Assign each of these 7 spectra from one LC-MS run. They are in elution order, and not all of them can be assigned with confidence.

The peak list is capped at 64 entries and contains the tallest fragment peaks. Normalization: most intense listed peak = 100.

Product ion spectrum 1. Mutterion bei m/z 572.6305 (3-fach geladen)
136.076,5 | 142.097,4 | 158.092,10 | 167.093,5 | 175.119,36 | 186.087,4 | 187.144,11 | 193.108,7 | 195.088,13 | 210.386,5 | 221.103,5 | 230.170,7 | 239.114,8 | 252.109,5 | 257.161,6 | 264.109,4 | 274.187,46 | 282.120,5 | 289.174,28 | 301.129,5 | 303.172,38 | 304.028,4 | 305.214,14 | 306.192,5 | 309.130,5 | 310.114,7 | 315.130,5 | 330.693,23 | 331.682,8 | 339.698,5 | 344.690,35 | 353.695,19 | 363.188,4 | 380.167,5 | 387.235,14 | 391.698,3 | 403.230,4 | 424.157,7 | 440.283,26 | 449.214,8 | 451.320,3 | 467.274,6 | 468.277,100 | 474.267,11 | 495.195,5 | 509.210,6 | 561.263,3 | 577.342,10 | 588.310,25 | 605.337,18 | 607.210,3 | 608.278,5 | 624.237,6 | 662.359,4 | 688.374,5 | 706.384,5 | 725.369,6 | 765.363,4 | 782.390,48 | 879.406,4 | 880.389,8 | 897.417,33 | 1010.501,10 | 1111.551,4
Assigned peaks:
y1	175.119
y2	274.187
y3	403.230
y4	474.267
y5	588.310
y6	725.369
y6++	363.188
y7	782.390
y7++	391.698
y8	897.417
y8++	449.214
y9	1010.501
y10	1111.551
b1	468.277
b2	605.337
b2++	303.172
b3	706.384
b3++	353.695
y1-NH3	158.092
y2-NH3	257.161
y7-NH3	765.363
y8-H2O	879.406
y8-NH3	880.389
b3-H2O	688.374
b3-H2O++	344.690
a1	440.283
a2	577.342
int. GH-CO	167.093
int. NA	186.087
int. GH	195.088
int. HT-H2O	221.103
int. HT	239.114
int. HN	252.109
int. GHN	309.130
int. N[Deamidated]GH	310.114
int. NAE	315.130
int. GHNA	380.167
int. N[Deamidated]GHN	424.157
immonium Y	136.076
tag ion	305.214
Peptide matches:
  [TMTpro]-YHTIN[Deamidated]GHNAEVR 0.99
Calculated monoisotopic mass: 1714.8712 Da
Explained intensity: 78%
Bond coverage: 11 of 11

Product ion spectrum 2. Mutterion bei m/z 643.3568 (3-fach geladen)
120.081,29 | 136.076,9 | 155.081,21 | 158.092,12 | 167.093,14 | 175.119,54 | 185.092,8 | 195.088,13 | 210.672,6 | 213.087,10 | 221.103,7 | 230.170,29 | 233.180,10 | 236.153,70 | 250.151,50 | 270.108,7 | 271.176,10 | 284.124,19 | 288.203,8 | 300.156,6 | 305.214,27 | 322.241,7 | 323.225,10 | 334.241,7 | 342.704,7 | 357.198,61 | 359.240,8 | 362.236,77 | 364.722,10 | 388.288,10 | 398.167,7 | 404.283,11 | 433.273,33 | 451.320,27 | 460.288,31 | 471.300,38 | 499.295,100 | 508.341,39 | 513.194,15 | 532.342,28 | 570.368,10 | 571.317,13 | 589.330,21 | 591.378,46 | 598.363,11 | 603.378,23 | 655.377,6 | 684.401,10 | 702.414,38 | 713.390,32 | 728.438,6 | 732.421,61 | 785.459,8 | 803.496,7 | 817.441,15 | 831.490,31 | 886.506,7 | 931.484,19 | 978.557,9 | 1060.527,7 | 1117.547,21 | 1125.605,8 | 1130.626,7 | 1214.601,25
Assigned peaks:
y1	451.320
y2	508.341
y3	655.377
b1	433.273
b2	532.342
b3	603.378
b4	732.421
b5	831.490
b6	978.557
y3-CH4SO	591.378
y4-CH4SO	728.438
y5-CH4SO	785.459
y6-CH4SO	886.506
a5	803.496
int. VAE	300.156
immonium F	120.081
tag ion	305.214
Peptide matches:
  [TMTpro]-QVAEVFTGHM[Oxidation]GK[TMTpro] 0.99
Calculated monoisotopic mass: 1927.0483 Da
Explained intensity: 28%
Bond coverage: 9 of 11

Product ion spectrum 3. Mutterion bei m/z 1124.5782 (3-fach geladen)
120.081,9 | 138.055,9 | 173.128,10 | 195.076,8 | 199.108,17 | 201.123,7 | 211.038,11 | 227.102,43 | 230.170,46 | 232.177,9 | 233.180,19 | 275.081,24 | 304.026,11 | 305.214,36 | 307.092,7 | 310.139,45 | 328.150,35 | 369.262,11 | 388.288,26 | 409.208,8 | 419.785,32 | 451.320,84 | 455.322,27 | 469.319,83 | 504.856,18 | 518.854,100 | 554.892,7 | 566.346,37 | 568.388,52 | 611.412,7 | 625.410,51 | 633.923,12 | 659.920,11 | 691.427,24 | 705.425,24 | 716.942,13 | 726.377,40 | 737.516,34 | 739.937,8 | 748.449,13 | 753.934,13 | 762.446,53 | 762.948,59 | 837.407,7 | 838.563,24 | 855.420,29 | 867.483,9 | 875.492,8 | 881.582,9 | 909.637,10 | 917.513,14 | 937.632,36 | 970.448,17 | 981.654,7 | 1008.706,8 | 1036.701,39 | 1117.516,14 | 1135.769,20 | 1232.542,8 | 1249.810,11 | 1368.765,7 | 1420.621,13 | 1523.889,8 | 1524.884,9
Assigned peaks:
y1	451.320
y2	566.346
y3	726.377
y4	855.420
y5	970.448
y6	1117.516
y7	1232.542
y9	1420.621
b1	737.516
b1++	369.262
b2	838.563
b2++	419.785
b3	937.632
b3++	469.319
b4	1036.701
b4++	518.854
b5	1135.769
b5++	568.388
b6	1249.810
b6++	625.410
b7++	705.425
b8	1523.889
b8++	762.446
b10++	875.492
y4-H2O	837.407
b8-NH3++	753.934
a3	909.637
a4	1008.706
int. TV-CO	173.128
int. PE-CO	199.108
int. TV	201.123
int. PE	227.102
int. NC[Carbamidomethyl]	275.081
int. PET-H2O	310.139
int. PET	328.150
immonium F	120.081
tag ion	305.214
b8++ isotope	762.948
b8 isotope	1524.884
Peptide matches:
  [TMTpro]-K[TMTpro]TVVVNC[Carbamidomethyl]NPETVSTDFDEC[Carbamidomethyl]DK[TMTpro] selected as M+2 0.99
Calculated monoisotopic mass: 3368.7050 Da
Explained intensity: 77%
Bond coverage: 17 of 20

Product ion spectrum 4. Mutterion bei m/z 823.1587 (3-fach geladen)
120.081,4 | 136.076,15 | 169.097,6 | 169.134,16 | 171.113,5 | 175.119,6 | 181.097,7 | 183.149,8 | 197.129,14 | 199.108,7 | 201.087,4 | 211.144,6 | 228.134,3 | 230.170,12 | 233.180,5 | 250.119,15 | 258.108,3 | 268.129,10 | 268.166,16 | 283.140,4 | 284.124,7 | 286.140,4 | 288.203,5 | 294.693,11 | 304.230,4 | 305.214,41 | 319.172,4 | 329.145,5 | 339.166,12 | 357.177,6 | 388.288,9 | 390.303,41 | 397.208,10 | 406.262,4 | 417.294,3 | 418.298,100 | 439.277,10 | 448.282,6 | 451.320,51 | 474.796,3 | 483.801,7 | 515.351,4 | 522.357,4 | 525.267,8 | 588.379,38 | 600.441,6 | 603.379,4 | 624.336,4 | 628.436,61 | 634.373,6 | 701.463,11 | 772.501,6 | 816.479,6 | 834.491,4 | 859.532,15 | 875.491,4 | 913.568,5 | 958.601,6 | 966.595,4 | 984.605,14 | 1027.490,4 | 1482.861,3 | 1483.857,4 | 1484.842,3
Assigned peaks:
y1	451.320
y2	588.379
y2++	294.693
y3	701.463
y4	772.501
y5	859.532
y6	958.601
y11	1482.861
b1	418.298
b2	515.351
b3	628.436
b6	913.568
b7	984.605
b7-H2O	966.595
a1	390.303
a3	600.441
int. AP	169.097
int. PV-CO	169.134
int. VA	171.113
int. PT-H2O	181.097
int. PL-CO	183.149
int. PV	197.129
int. PT	199.108
int. AE	201.087
int. PL	211.144
int. QV	228.134
int. EQ	258.108
int. PTS-H2O	268.129
int. APV	268.166
int. PTS	286.140
int. AEQ	329.145
int. EQV-H2O	339.166
int. EQV	357.177
int. PVAE	397.208
int. PVAEQ	525.267
int. PVAEQV	624.336
tag ion	305.214
y11 isotope	1483.857
Peptide matches:
  [TMTpro]-IPLPTSAPVAEQVSALHK[TMTpro] selected as M+1 0.99
Calculated monoisotopic mass: 2465.4503 Da
Explained intensity: 78%
Bond coverage: 11 of 17

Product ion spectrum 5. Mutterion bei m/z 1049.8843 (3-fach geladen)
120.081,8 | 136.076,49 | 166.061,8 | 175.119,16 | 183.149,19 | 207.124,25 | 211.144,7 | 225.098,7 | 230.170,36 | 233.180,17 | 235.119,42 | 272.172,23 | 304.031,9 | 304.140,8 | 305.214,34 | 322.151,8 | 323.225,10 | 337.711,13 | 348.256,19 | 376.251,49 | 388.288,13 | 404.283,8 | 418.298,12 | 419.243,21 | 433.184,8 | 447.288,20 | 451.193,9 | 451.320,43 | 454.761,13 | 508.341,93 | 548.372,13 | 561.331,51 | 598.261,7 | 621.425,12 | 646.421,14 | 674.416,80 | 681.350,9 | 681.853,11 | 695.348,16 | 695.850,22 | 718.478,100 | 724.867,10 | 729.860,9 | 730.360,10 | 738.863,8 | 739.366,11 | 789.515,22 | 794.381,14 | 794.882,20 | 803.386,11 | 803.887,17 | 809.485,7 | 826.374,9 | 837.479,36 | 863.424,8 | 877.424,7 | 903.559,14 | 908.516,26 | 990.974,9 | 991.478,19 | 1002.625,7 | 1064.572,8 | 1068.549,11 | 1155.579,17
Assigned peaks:
y1	451.320
y2	508.341
y3	621.425
y4	718.478
y5	789.515
y6	903.559
y7	1002.625
b1	376.251
b2	447.288
b3	561.331
b4	674.416
b5	837.479
b6	908.516
b7	1068.549
b8	1155.579
b10++	695.348
b11++	738.863
b12++	803.386
b15++	990.974
b11-H2O++	729.860
b12-H2O++	794.381
a1	348.256
a4	646.421
a5	809.485
int. PI-CO	183.149
int. PH-CO	207.124
int. PI	211.144
int. HS	225.098
int. PH	235.119
int. SPH-H2O	304.140
int. SPH	322.151
int. PHSE	451.193
int. PHSEF	598.261
immonium F	120.081
immonium Y	136.076
tag ion	305.214
b10++ isotope	695.850
b11-H2O++ isotope	730.360
b11++ isotope	739.366
b12-H2O++ isotope	794.882
b12++ isotope	803.887
b15++ isotope	991.478
Peptide matches:
  [TMTpro]-AANLYAC[Carbamidomethyl]SPHSEFLDYVNAPIGK[TMTpro] selected as M+2 0.99
Calculated monoisotopic mass: 3144.6200 Da
Explained intensity: 78%
Bond coverage: 19 of 22

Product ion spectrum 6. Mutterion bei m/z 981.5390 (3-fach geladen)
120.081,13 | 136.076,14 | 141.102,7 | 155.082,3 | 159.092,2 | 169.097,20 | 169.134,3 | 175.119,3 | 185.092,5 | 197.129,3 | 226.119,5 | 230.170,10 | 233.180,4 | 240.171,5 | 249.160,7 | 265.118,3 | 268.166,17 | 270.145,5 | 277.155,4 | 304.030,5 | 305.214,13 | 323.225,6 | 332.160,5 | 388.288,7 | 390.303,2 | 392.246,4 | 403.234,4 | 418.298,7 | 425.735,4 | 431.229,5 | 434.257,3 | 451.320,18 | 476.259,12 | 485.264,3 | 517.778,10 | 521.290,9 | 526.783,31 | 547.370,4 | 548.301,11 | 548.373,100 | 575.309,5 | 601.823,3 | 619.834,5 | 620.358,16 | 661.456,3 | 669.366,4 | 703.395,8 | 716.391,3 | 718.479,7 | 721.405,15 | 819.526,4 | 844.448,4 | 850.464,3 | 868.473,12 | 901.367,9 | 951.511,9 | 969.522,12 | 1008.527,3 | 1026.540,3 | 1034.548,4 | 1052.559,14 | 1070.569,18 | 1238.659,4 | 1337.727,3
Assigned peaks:
y1	451.320
y2	548.373
y3	661.456
y4	718.479
y5	819.526
b1	392.246
b2	521.290
b3	620.358
b4	721.405
b5	868.473
b6	969.522
b7	1070.569
b9	1238.659
b10	1337.727
b4-H2O	703.395
b5-H2O	850.464
b6-H2O	951.511
b7-H2O	1052.559
int. PA-CO	141.102
int. PA	169.097
int. YI-CO	249.160
int. YT	265.118
int. PAV	268.166
int. TPA	270.145
int. YI	277.155
int. PAVY	431.229
immonium F	120.081
immonium Y	136.076
tag ion	305.214
Peptide matches:
  [TMTpro]-SEVTFTTPAVYIYTSGTTGLPK[TMTpro] selected as M+1 0.99
Calculated monoisotopic mass: 2940.5981 Da
Explained intensity: 65%
Bond coverage: 14 of 21

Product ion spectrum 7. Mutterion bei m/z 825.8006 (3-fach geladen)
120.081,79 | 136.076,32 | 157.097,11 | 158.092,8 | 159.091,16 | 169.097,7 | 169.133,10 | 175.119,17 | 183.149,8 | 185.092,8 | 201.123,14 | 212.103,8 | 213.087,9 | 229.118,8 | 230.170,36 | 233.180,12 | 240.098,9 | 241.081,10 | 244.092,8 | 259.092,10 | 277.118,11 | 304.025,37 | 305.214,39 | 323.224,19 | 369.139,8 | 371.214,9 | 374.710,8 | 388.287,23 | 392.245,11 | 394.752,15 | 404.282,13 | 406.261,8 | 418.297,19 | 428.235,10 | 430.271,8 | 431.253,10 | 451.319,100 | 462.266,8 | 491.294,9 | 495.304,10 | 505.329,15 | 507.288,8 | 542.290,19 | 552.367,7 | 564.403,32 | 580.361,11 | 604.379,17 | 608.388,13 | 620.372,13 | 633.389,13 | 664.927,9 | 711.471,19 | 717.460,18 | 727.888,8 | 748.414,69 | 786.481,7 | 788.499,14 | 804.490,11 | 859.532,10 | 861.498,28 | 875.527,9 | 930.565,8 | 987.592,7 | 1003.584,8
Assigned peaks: no ion series assigned
Peptide matches: unknown

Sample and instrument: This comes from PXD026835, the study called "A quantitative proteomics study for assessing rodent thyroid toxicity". The sample was taken from Rattus norvegicus. Experimental condition: strain: Wistar (RjHan:WI), male; material: liver; fraction: 2. For digestion, trypsin was used. Tandem mass spectra were obtained on Q Exactive HF by means of HCD fragmentation.